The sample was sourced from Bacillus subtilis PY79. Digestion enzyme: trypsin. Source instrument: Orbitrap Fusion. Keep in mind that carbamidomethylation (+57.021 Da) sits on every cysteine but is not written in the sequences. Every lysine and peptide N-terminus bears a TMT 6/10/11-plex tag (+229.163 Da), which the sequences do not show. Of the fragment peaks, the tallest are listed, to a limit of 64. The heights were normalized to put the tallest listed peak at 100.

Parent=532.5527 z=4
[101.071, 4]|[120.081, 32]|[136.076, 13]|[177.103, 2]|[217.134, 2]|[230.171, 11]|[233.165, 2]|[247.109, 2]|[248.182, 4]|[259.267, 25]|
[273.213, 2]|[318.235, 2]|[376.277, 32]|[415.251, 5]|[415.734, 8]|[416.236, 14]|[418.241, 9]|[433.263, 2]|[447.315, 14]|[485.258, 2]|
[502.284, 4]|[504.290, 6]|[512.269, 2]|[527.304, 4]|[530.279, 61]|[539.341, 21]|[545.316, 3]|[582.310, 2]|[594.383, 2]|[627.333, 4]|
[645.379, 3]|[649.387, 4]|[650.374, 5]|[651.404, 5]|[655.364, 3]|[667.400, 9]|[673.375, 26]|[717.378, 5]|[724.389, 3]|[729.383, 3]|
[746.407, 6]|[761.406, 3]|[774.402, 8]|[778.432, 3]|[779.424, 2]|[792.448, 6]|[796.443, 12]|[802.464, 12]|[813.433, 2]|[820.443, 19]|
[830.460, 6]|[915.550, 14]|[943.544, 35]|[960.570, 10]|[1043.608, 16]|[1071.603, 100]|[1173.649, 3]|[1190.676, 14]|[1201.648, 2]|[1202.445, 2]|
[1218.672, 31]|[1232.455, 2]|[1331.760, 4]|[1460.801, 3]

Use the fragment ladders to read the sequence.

Precursor m/z 532.5527 at 4+ works out to 2126.182 Da neutral mass.

y ladder, starting at 19.018 for water plus a proton, read from the C-terminus:
y1 376.277: +357.259 = K(+229.16)
y2 539.341: +163.064 = Y
y3 667.400: +128.059 = Q
y4 796.443: +129.043 = E
Last y ion to whole peptide (MH+): 1330.75 = residues not identified by this step

b series, read from the N-terminus, beginning at a proton (1.007):
b 717.378: +716.371 = residues not identified by this step
b 830.460: +113.082 = L/I
b 943.544: +113.084 = L/I
b 1071.603: +128.059 = Q
b 1218.672: +147.069 = F
b 1331.760: +113.088 = L/I
b 1460.801: +129.041 = E
MH+ minus water minus the last b ion: 648.38 = residues not identified by this step

From these steps alone: {716.371}LLQFLEQYK. L is written for L/I.

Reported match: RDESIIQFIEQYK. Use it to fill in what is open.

Gap 716.371 -> (tmt)-RDES (716.366)
Its calculated mass is 2126.178 Da, and the precursor gives 2126.182.

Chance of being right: 0.99
What each peak is:
ion	m/z
imm Q	101.071
imm F	120.081
imm Y	136.076
cleaved tag	230.171
y1	376.277
b5^2+	415.734
b7-H2O^2+	527.304
y2	539.341
y3-H2O	649.387
y3-NH3	650.374
y3	667.400
b4	717.378
y4-H2O	778.432
y4-NH3	779.424
y4	796.443
a5	802.464
b5-NH3	813.433
b5	830.460
a6	915.550
b6	943.544
a7	1043.608
b7	1071.603
a8	1190.676
b8-NH3	1201.648
b8	1218.672
b9	1331.760
b10	1460.801